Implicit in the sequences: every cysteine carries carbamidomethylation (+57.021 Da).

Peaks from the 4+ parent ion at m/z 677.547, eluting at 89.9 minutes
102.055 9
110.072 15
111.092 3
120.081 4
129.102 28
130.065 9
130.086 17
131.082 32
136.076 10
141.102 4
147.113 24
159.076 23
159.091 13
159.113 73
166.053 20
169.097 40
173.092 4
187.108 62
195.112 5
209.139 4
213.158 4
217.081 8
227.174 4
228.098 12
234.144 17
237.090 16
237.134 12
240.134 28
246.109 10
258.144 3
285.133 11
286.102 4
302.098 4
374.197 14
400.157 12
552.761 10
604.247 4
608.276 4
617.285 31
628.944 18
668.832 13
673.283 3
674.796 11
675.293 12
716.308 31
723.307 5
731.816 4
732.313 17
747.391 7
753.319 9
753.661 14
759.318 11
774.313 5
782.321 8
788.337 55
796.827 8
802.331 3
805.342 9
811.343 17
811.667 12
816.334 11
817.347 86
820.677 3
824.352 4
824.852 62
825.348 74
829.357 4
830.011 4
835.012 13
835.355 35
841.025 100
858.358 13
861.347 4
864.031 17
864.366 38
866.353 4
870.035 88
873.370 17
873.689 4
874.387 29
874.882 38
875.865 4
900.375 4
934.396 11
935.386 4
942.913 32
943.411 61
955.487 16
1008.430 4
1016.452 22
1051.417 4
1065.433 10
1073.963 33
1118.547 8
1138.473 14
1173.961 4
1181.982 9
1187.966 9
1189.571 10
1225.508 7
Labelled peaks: y1+ +K 147.11, y2+ +S 234.14, y6+ 747.39, y6++ 374.20, y9++ +NQD 552.76, y10++ +E 617.29, y11++ +D 674.80, y12++ +N[Deamidated] 732.31, y13++ +E 796.83, y14++ +G 825.35, y15++ +V 874.88, y16++ +H 943.41, y18++ +NF 1073.96, y18+++ 716.31, y19++ +E 1138.47, y19+++ 759.32, y20++ +S 1181.98, y20+++ 788.34, y21++ +S 1225.51, y21+++ 817.35, y22+++ +A 841.03, y23+++ +S 870.04, b2+ +VS 187.11, b3+ +A 258.14, b7+ 675.29, b15++ 802.33, y1-H2O+ 129.10, y1-NH3+ 130.09, y10-H2O++ 608.28, y12-H2O++ 723.31, y14-H2O++ 816.33, y15-NH3++ 866.35, y16-H2O++ 934.40, y17-NH3++ 1008.43, y18-NH3++ 1065.43, b2-H2O+ 169.10, b3-H2O+ 240.13, b8-NH3+ 805.34, a2+ 159.11, precursor-NH3++++ 673.28, internal-SA-CO 131.08, internal-SA 159.08, internal-HV-CO 209.14, internal-SE 217.08, internal-SAS-H2O 228.10, internal-HV 237.13, internal-SAS 246.11, internal-FH 285.13, internal-GEN[Deamidated] 302.10, immonium E 102.06, immonium H 110.07, immonium F 120.08, immonium W 159.09
Shortlist: {"VSASSENFHVGEN[Deamidated]DENQDRGNWSK": "moderate, 75%", "VSASSEN[Deamidated]FHVGENDENQDRGNWSK": "very low, 20%"}
The site of the modification is ambiguous.

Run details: The sample was prepared from Homo sapiens. Conditions of this sample: material: colorectal tissue, microdissected cells (FFPE); clinical group: cancer. Peptides were generated by digestion with trypsin. Peptides were fragmented with HCD.